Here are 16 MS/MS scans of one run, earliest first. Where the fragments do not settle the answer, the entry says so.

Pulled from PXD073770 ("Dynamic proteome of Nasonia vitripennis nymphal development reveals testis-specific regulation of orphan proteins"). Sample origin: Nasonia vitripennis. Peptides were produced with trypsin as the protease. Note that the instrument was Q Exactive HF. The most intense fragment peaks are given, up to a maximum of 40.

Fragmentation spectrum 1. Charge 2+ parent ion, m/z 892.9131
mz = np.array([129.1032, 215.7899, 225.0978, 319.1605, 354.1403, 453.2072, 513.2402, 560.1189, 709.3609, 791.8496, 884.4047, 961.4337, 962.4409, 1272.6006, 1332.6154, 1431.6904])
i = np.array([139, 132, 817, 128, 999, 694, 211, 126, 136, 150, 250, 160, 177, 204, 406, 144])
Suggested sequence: SHEVKQDGYEVGHDGK (0.90)
From protein: Serine/threonine-protein phosphatase 5 (100119577, A0A7M7J009) | Residues whose order the peaks leave open: S1-H2, K5-Q6, G8-V11, G12-H13, D14-K16
Annotated peaks: {"129.1032": "y1-H2O", "225.0978": "b2", "319.1605": "y3", "354.1403": "b3", "453.2072": "b4", "513.2402": "y5", "709.3609": "b6", "884.4047": "parent-NH3++", "961.4337": "y9", "962.4409": "y9 isotope", "1332.6154": "y12", "1431.6904": "y13"}

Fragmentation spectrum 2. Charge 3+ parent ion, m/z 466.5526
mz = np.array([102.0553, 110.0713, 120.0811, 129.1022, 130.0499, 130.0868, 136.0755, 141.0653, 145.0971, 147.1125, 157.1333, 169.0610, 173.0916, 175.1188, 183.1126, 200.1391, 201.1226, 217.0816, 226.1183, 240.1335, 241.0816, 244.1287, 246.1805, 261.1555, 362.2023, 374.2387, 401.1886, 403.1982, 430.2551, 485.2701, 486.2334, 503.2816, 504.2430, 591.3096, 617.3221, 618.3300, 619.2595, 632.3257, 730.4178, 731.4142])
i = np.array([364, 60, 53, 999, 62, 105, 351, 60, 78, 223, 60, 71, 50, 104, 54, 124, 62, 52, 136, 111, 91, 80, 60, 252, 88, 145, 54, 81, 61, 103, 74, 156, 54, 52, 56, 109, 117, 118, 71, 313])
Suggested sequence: EKYTDEEELNK (0.99)
From protein: Heat shock protein 83 (A0A7M7J988) | Residues whose order the peaks leave open: E1-E6
Annotated peaks: {"102.0553": "a1", "129.1022": "y1-H2O", "130.0868": "y1-NH3", "136.0755": "imm Y", "147.1125": "y1", "217.0816": "internal TD", "240.1335": "b2-H2O", "244.1287": "y2-NH3", "261.1555": "y2", "374.2387": "y3", "403.1982": "b3-H2O", "485.2701": "y4-H2O", "503.2816": "y4", "504.2430": "b4-H2O", "632.3257": "y5"}

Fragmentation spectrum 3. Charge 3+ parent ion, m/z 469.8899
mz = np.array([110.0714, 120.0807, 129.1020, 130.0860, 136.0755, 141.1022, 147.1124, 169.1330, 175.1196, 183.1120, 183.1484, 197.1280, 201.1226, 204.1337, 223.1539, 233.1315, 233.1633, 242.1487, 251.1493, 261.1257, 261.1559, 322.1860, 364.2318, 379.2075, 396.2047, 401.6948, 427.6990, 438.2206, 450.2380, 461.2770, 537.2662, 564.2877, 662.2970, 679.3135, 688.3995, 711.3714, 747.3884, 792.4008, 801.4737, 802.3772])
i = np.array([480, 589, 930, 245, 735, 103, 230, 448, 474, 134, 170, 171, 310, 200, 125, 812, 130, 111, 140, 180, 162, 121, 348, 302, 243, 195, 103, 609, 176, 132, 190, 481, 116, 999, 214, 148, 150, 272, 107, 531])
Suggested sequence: NGYYNSHIFHR (0.60)
Annotated peaks: {"110.0714": "imm H", "120.0807": "imm F", "136.0755": "imm Y", "175.1196": "y1", "537.2662": "y8++"}
Looks chimeric with: M(ox)LDNAGFR/2 at m/z 470.22, with b2 261.1257, y2 322.1860, y3 379.2075, y5 564.2877, y6 679.3135, y7 792.4008

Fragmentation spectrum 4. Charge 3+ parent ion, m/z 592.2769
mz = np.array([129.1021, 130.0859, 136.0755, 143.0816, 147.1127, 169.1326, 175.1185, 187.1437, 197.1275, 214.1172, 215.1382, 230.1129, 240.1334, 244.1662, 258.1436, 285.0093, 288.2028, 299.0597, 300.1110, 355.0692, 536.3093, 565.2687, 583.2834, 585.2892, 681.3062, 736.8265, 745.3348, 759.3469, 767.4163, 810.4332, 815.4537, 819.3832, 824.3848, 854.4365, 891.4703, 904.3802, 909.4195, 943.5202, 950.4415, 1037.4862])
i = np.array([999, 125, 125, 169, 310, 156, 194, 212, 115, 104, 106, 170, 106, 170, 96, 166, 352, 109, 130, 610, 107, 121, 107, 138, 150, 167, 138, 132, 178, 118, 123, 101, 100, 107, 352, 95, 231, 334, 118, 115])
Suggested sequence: LNGNQSFC(cam)SPTSVHAR (0.60)
Annotated peaks: {"175.1185": "y1", "736.8265": "y13-H2O++", "767.4163": "y7", "854.4365": "y8"}

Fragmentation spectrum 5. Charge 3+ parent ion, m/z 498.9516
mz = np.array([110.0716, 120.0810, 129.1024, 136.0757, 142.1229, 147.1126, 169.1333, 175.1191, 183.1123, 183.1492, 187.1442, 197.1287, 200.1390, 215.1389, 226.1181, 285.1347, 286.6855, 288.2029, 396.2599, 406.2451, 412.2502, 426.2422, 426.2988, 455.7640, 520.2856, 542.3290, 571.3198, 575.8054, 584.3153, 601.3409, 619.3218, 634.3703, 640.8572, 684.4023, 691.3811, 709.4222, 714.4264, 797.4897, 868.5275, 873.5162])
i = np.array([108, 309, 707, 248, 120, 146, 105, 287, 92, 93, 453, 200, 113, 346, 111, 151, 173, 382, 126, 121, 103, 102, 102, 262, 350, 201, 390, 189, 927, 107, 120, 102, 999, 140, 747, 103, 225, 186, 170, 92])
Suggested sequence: ITIQESPGRIPAGR (0.99)
From protein: DNA replication licensing factor MCM2 (A0A7M7LQN2) | Residues whose order the peaks leave open: P7-G13
Annotated peaks: {"175.1191": "y1", "187.1442": "a2", "197.1287": "b2-H2O", "215.1389": "b2", "226.1181": "internal PAG", "412.2502": "y8++", "455.7640": "y9++", "520.2856": "y10++", "575.8054": "y11-NH3++", "584.3153": "y11++", "640.8572": "y12++", "691.3811": "y13++"}
Looks chimeric with: KAILPADLR/2 at m/z 498.81, with b2 200.1390, y2 288.2029, y5 571.3198, y6 684.4023, b7 709.4222, y7 797.4897, y8 868.5275

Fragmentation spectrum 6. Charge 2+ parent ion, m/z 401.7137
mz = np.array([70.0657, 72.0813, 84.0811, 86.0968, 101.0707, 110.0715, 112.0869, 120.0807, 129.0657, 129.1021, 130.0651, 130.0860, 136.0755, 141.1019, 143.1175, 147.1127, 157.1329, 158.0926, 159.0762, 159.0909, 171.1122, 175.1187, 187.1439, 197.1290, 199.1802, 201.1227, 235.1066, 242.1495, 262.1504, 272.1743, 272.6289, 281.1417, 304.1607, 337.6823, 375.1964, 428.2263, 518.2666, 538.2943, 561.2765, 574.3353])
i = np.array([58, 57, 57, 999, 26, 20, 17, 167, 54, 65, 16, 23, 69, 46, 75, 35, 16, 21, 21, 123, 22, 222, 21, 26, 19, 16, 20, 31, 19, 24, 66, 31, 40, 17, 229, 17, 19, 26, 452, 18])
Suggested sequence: AGIWAER (0.99)
Residues whose order the peaks leave open: A1-G2
Annotated peaks: {"86.0968": "imm L/I", "101.0707": "a2", "112.0869": "imm R-NH3", "129.0657": "b2", "143.1175": "internal GI-CO", "158.0926": "y1-NH3", "159.0909": "imm W", "171.1122": "internal GI", "175.1187": "y1", "242.1495": "b3", "272.6289": "y4-NH3++", "281.1417": "y4++", "304.1607": "y2", "337.6823": "y5++", "375.1964": "y3", "428.2263": "b4", "561.2765": "y4"}

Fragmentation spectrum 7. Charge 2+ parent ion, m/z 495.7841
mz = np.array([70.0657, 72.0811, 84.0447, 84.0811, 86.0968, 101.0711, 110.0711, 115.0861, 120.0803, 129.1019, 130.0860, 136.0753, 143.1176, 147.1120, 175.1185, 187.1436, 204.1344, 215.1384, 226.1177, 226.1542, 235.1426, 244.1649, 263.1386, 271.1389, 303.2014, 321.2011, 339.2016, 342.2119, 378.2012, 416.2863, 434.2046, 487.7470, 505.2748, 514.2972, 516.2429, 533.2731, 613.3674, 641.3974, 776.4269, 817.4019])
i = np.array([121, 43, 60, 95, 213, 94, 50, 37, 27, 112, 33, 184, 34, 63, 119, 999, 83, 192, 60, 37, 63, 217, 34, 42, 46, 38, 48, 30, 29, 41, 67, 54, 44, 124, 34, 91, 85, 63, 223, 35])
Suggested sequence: TIYVGNVPK (0.99)
From protein: RRM domain-containing protein (A0A7M7Q6E7) | Residues whose order the peaks leave open: T1-I2, G5-V7
Annotated peaks: {"70.0657": "imm P", "72.0811": "imm V", "84.0811": "imm K-NH3", "86.0968": "imm L/I", "129.1019": "y1-H2O", "130.0860": "y1-NH3", "136.0753": "imm Y", "147.1120": "y1", "187.1436": "a2", "215.1384": "b2", "226.1542": "y2-H2O", "235.1426": "internal YV-CO", "244.1649": "y2", "263.1386": "internal YV", "271.1389": "internal VGN", "378.2012": "b3", "434.2046": "internal YVGN", "514.2972": "y5", "613.3674": "y6", "776.4269": "y7"}

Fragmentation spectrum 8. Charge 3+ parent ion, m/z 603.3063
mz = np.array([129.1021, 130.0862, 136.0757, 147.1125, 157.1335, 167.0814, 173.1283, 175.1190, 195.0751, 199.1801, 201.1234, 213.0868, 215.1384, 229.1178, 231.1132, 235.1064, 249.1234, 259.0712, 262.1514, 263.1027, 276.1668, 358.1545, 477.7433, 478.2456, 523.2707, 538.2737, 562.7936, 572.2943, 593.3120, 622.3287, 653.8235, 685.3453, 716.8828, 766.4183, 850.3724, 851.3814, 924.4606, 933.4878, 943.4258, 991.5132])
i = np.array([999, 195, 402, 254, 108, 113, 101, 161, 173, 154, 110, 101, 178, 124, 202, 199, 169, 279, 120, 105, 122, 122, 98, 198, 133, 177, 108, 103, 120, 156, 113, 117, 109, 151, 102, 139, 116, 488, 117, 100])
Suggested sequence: EM(ox)VEELKPDVVSTTSK (0.90)
From protein: Small ribosomal subunit protein RACK1 (100117752, A0A7M7QRJ8) | Residues whose order the peaks leave open: E1-M2, E4-K7, P8-V10, S12-S15
Annotated peaks: {"129.1021": "y1-H2O", "130.0862": "y1-NH3", "147.1125": "y1", "213.0868": "b2-CH4SO", "259.0712": "b2-H2O", "523.2707": "y5", "622.3287": "y6", "716.8828": "y13++", "766.4183": "y14++", "933.4878": "y9"}

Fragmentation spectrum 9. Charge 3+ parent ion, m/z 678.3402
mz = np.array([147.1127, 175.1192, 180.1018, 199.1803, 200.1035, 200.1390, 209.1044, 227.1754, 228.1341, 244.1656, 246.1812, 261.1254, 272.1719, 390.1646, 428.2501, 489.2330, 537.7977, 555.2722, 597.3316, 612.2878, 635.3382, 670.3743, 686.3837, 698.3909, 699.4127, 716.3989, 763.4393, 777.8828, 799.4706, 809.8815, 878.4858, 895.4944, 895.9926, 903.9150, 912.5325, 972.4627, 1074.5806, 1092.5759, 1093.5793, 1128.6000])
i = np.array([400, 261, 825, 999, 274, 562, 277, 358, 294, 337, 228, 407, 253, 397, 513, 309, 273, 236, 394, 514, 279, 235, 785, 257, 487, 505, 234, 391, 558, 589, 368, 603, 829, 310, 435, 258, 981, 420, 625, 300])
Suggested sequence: IISTPSAGYDHM(ox)NIQEIK (0.60)
Annotated peaks: {"147.1127": "y1", "199.1803": "a2", "227.1754": "b2", "670.3743": "b7", "777.8828": "y14-CH4SO++", "809.8815": "y14++", "903.9150": "y16++"}

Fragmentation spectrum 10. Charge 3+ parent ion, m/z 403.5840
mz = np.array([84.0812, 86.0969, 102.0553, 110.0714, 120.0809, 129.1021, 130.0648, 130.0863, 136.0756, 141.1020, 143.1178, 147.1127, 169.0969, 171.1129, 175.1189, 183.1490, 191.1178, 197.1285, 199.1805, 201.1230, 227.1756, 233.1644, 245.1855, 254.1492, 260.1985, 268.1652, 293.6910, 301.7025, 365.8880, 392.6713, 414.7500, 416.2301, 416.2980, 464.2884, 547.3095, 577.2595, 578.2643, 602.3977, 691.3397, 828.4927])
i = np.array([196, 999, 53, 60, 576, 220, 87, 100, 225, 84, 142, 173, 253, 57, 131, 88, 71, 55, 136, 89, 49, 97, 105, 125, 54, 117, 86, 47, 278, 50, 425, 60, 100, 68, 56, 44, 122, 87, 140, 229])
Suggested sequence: LPAVPESVLKR (0.99)
From protein: Large ribosomal subunit protein uL30 (100122272, A0A7M7QV56) | Residues whose order the peaks leave open: P2-A3, P5-E6, S7-V8, L9-K10
Annotated peaks: {"84.0812": "imm K-NH3", "86.0969": "imm L/I", "102.0553": "imm E", "175.1189": "y1", "183.1490": "a2", "268.1652": "internal PAV", "301.7025": "y5++", "365.8880": "y10+++", "414.7500": "y7++", "416.2980": "y3", "464.2884": "y8++", "602.3977": "y5", "828.4927": "y7"}

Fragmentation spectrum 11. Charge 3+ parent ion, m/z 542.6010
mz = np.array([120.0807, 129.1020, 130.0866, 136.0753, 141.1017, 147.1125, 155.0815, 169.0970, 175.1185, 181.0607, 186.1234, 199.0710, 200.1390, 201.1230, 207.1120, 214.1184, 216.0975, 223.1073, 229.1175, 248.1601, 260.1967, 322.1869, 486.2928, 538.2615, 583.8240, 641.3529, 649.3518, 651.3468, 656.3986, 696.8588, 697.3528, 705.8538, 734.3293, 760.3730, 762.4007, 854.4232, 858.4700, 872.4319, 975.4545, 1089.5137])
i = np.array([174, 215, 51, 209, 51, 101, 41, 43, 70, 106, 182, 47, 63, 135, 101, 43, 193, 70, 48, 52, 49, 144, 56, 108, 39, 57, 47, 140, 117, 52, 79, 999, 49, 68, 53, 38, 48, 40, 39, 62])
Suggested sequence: SQPERDYVLSEFR (0.90)
From protein: RNA helicase (100121811, A0A7M7GAH5) | Residues whose order the peaks leave open: S1-Q2, P3-V8, S10-E11
Annotated peaks: {"120.0807": "imm F", "136.0753": "imm Y", "175.1185": "y1", "199.0710": "b2-NH3", "201.1230": "internal LS", "216.0975": "b2", "322.1869": "y2", "538.2615": "y4", "651.3468": "y5", "705.8538": "y11++", "975.4545": "b8"}

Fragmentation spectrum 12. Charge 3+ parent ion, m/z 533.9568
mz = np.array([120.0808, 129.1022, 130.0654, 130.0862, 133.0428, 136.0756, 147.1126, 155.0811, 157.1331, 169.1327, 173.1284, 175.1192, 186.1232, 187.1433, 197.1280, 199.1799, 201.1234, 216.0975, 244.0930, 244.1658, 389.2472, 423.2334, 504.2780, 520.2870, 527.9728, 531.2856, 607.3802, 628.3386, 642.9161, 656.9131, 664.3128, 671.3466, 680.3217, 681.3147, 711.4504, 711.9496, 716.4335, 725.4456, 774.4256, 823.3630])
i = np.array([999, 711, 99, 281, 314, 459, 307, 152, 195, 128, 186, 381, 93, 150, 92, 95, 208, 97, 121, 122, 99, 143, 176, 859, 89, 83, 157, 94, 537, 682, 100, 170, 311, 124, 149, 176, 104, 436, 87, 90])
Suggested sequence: NELFKHDLVDITR (0.90)
Residues whose order the peaks leave open: N1-E2, L3-D7, L8-V9, I11-T12
Annotated peaks: {"120.0808": "imm F", "175.1192": "y1", "186.1232": "y3-H2O++", "216.0975": "a2", "244.0930": "b2", "389.2472": "y3", "504.2780": "y4", "716.4335": "y6"}

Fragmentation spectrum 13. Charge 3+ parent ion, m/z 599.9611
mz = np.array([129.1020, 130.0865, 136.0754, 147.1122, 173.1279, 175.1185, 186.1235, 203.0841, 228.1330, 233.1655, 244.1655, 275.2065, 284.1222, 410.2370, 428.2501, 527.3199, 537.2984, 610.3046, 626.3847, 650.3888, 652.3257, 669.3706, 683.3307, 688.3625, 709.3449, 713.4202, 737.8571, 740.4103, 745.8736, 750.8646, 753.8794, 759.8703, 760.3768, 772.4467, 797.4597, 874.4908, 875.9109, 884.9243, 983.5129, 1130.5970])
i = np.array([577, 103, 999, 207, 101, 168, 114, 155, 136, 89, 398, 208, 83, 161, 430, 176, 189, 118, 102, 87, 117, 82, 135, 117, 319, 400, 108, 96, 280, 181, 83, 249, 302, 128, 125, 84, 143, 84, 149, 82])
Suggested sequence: M(ox)MASHGALGEFLFDKK (0.50); alternatively MM(ox)ASHGALGEFLFDKK (0.40)
From protein: Ferritin (100116376, A0A7M6UVZ8)
Annotated peaks for the first candidate: {"129.1020": "y1-H2O", "130.0865": "y1-NH3", "147.1122": "y1", "275.2065": "y2", "537.2984": "y4", "650.3888": "y5", "797.4597": "y6", "983.5129": "y8"}

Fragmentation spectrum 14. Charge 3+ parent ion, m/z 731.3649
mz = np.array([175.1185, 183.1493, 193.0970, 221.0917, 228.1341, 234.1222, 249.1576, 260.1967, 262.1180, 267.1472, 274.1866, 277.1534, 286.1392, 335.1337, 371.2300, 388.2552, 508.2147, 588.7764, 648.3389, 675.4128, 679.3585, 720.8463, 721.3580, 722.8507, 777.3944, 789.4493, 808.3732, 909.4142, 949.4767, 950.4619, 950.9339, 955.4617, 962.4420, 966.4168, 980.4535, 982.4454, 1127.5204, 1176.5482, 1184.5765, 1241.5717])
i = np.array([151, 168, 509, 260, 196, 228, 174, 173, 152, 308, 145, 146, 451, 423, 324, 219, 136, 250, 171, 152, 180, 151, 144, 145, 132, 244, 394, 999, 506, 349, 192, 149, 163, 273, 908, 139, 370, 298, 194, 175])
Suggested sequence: IGDIPSSSIC(cam)NVC(cam)NSTINLK (0.90)
Residues whose order the peaks leave open: I1-D3, I4-V12, N14-N18, L19-K20
Annotated peaks: {"260.1967": "y2", "286.1392": "b3", "789.4493": "y7", "949.4767": "y8"}

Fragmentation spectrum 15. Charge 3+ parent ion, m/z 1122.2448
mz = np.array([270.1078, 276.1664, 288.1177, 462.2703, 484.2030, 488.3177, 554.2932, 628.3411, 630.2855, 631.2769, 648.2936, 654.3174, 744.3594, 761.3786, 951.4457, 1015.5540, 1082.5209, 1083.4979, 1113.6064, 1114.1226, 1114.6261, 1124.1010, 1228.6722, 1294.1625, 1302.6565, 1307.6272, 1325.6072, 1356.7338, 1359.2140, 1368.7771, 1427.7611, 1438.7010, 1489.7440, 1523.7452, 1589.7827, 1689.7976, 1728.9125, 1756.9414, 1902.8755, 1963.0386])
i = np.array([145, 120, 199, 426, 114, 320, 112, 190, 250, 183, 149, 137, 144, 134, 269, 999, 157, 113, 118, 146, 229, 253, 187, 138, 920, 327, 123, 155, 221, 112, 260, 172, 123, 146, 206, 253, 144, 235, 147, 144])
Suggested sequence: ESAVNFLPTENSLSFSTLAQNVPAEQKPAFK (0.90)
From protein: E3 SUMO-protein ligase RanBP2 (100120774, A0A7M7H287) | Residues whose order the peaks leave open: E1-A3, V4-F6, P8-L13, S16-L18, P23-K27, P28-K31
Annotated peaks: {"270.1078": "b3-H2O", "288.1177": "b3", "462.2703": "y4", "484.2030": "b5-NH3", "554.2932": "internal PAEQK", "630.2855": "b6-H2O", "631.2769": "b6-NH3", "648.2936": "b6", "744.3594": "b7-NH3", "761.3786": "b7", "1015.5540": "y9", "1114.6261": "y10", "1228.6722": "y11", "1294.1625": "y24-NH3++", "1302.6565": "y24++", "1356.7338": "y12", "1359.2140": "y25++", "1427.7611": "y13", "1489.7440": "b14", "1728.9125": "y16", "1963.0386": "y18"}

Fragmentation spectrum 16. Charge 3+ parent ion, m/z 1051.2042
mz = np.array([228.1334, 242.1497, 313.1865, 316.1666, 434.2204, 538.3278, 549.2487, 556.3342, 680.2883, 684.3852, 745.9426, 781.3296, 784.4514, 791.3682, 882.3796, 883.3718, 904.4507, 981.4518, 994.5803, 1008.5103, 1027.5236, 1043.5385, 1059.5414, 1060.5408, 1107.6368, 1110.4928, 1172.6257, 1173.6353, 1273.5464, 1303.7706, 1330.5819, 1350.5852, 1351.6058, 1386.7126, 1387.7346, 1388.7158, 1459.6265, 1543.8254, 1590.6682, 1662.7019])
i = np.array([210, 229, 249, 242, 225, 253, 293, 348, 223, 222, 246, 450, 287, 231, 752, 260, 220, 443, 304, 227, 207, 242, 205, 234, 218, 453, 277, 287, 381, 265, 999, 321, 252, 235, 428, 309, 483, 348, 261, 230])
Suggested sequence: VLITEIDPIIALQAAMEGYEVTTMDEASK (0.90)
From protein: Adenosylhomocysteinase (A0A7M6UV94) | Residues whose order the peaks leave open: V1-E5, I6-D7, P8-I9, I10-A15, E26-K29
Annotated peaks: {"242.1497": "internal LQ", "313.1865": "internal ALQ", "434.2204": "y4", "538.3278": "b5-H2O", "549.2487": "y5", "556.3342": "b5", "680.2883": "y6", "781.3296": "y7", "784.4514": "b7", "882.3796": "y8", "981.4518": "y9", "994.5803": "b9", "1110.4928": "y10", "1273.5464": "y11", "1330.5819": "y12", "1459.6265": "y13", "1590.6682": "y14"}